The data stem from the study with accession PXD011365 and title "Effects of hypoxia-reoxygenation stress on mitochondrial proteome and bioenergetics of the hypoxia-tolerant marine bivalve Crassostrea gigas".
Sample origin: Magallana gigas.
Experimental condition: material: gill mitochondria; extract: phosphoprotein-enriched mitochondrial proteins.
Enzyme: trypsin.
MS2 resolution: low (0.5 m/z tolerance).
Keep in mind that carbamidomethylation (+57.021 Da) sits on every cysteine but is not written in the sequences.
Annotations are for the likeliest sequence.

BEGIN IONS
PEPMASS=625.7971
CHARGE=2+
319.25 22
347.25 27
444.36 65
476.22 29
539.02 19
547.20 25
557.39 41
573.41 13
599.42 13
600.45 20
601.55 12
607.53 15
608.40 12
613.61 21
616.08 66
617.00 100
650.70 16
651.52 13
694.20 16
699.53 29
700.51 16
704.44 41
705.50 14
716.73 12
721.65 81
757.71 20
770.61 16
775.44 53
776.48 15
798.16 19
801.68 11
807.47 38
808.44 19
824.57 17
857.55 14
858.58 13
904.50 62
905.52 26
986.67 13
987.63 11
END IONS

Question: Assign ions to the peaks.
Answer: 444.36 y(4)+, 557.39 y(5)+ +L, 704.44 y(6)+ +F, 775.44 y(7)+ +A, 904.50 y(8)+ +E, 476.22 b(3)+ +CWE, 547.20 b(4)+ +A, 694.20 b(5)+ +F, 807.47 b(6)+ +L, 319.25 a(2)+, 347.25 y(3)+ or b(2)+, 617.00 precursor-H2O++, 705.50 y(6)+ M+1, 776.48 y(7)+ M+1, 808.44 b(6)+ M+1, 905.52 y(8)+ M+1

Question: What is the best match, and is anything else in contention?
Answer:
1) CWEAFLPEAK	99%